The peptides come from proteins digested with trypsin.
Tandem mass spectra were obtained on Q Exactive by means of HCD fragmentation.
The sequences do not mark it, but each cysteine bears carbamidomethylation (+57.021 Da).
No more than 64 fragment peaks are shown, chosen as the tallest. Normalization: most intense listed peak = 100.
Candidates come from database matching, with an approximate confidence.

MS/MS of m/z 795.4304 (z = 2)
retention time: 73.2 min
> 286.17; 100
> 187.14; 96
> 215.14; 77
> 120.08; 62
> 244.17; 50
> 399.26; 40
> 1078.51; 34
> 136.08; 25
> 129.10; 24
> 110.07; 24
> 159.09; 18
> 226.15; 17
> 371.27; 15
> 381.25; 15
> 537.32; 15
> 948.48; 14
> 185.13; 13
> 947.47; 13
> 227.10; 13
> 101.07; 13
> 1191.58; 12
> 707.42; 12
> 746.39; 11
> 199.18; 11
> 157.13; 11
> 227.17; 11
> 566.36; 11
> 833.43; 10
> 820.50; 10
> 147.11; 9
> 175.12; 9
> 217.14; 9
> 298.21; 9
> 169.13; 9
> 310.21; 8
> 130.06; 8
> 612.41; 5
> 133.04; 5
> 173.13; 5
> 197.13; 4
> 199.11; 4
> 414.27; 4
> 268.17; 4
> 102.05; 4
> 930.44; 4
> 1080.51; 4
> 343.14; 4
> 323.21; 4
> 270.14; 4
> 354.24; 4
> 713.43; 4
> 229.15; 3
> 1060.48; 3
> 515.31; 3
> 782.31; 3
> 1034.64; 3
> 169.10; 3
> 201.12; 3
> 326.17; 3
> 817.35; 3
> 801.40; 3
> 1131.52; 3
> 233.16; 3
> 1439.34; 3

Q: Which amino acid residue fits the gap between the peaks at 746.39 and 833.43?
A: Subtraction gives 87.04, which matches the residue mass of serine (S) (87.03).

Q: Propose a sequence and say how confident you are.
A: TIALIMNSSGSTGLPK
How sure: 99%
Alternatives: none found

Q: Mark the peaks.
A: 147.11 [y1], 244.17 [y2], 414.27 [y4], 515.31 [y5], 746.39 [y8], 833.43 [y9], 947.47 [y10], 1078.51 [y11], 215.14 [b2], 286.17 [b3], 399.26 [b4], 129.10 [y1-H2O], 226.15 [y2-H2O], 930.44 [y10-NH3], 197.13 [b2-H2O], 268.17 [b3-H2O], 381.25 [b4-H2O], 187.14 [a2], 371.27 [a4], 157.13 [int. IA-CO], 185.13 [int. IA], 199.18 [int. LI-CO], 227.17 [int. LI], 298.21 [int. IAL]

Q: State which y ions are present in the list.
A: y1, y2, y4, y5, y8, y9, y10 and y11.

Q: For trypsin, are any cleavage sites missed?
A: It has none.

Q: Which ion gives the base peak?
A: m/z 286.17: b3, the first 3 residues (TIA), charge 1+.

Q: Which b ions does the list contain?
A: b2, b3 and b4.